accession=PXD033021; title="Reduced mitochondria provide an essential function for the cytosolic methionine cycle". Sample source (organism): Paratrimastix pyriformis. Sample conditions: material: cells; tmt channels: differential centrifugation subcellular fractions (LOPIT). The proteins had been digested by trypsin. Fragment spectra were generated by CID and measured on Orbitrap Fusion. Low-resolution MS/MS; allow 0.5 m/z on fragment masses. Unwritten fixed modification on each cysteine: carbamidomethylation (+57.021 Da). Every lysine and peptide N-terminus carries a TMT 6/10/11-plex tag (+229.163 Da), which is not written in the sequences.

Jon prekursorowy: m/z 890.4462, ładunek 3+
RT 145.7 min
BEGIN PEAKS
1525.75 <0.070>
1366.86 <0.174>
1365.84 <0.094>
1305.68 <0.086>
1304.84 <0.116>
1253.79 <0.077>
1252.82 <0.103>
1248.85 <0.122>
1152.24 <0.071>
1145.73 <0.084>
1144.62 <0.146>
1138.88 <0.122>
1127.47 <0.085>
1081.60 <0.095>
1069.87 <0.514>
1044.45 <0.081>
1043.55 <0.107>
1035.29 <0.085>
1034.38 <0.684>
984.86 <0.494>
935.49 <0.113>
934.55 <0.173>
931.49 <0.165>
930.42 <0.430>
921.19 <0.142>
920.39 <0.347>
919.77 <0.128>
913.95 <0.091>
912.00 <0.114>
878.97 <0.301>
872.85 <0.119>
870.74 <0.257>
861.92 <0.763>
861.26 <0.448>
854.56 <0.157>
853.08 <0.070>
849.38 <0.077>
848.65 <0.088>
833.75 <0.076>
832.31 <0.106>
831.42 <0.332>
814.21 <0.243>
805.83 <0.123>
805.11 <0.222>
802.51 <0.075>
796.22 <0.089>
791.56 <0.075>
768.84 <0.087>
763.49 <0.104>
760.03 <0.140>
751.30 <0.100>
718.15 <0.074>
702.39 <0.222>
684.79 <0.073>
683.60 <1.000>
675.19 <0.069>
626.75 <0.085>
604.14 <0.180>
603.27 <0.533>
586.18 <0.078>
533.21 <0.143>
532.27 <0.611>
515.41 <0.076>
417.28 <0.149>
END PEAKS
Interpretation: LNYGQEFGNLCTIVEVADQNR
Posterior probability: 99%
Mods: only the fixed ones; Chemical formula: C112[13C]4H182N31[15N]O38S; Monoisotopic mass: 2668.3118 Da; Error: +1.9 ppm; Intensity explained: 62%; Cleavages seen: 11 of 20; Species: Paratrimastix pyriformis; Neutral mass: 2668.317 Da; Termini: one end was not made by the enzyme
Assignments: 417.28: y3 | 532.27: y4 | 533.21: y4 M+1 | 603.27: y5 | 604.14: y5 M+1 | 683.60: b10++ | 702.39: y6 | 763.49: b11++ | 805.11: b12-H2O++ | 814.21: b12++ | 831.42: y7 | 832.31: y7 M+1 | 870.74: b13++ | 920.39: b14++ | 930.42: y8 | 931.49: y8 M+1 | 934.55: b6 | 935.49: b6 M+1 | 984.86: b15++ | 1034.38: b16++ | 1043.55: y9 | 1044.45: y9 M+1 | 1069.87: b17++ | 1081.60: b7 | 1144.62: y10 | 1145.73: y10 M+1 | 1365.84: b10 | 1525.75: b11